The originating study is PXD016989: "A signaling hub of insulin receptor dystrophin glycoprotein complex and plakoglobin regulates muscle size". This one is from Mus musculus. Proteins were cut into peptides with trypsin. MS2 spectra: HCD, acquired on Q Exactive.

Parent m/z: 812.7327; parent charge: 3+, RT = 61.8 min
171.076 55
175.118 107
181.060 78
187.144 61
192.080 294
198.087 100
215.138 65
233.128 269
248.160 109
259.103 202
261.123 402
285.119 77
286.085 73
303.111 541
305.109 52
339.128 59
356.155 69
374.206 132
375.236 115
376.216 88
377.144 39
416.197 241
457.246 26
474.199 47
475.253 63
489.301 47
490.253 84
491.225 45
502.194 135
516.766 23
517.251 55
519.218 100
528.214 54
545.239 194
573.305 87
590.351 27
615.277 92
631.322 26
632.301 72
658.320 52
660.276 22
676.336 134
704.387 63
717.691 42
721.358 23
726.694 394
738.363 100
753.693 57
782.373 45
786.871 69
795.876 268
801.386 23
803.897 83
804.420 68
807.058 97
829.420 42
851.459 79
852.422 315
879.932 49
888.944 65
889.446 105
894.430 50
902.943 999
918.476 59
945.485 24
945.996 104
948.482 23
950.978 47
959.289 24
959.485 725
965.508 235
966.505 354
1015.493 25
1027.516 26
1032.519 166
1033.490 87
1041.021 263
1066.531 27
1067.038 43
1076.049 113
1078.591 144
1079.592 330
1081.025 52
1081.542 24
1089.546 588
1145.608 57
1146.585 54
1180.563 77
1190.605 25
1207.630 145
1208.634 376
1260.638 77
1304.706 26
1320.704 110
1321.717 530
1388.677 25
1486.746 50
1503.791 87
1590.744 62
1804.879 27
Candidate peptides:
* SGNPYITLS[Formyl]SQDINNKWDTVR (85%)
Mods: formylation on S9
Molecular formula: C105H162N30O37
Monoisotopic mass: 2435.1717 Da
Cleavages seen: 15 of 20
From protein: Alpha-actinin-3 (Actn3, O88990)
Residues: 601-621
Species: Mus musculus
Residues the ladder does not order: S1-N3, N15-K16, W17-D18, T19-V20
Fragment annotation: y15^2+ 902.943; y16^2+ 959.485; y18^2+ 1089.546; int PY 261.123; y18^3+ 726.694; y14^2+ 852.422; int PY-CO 233.128; y13^2+ 795.876; y17^2+ 1041.021; b3 259.103; y8 1032.519; b5-NH3 502.194; y5 676.336; int PYI 374.206; y3 375.236; y1 175.118; b5 519.218; y12^2+ 738.363; prec-NH3^3+ 807.058; b6-NH3 615.277; y9^2+ 573.305; y10 1260.638; b6 632.301; y13-H2O^2+ 786.871; b4 356.155; int IT 215.138; int PYIT 475.253; y13 1590.744; int IT-CO 187.144; b4-NH3 339.128; y7 918.476; y9 1145.608; y18-NH3^2+ 1081.025; y15-NH3^2+ 894.430; y16-NH3^2+ 950.978; a5 491.225; y15 1804.879; y8-NH3 1015.493; y11 1388.677; y8^2+ 516.766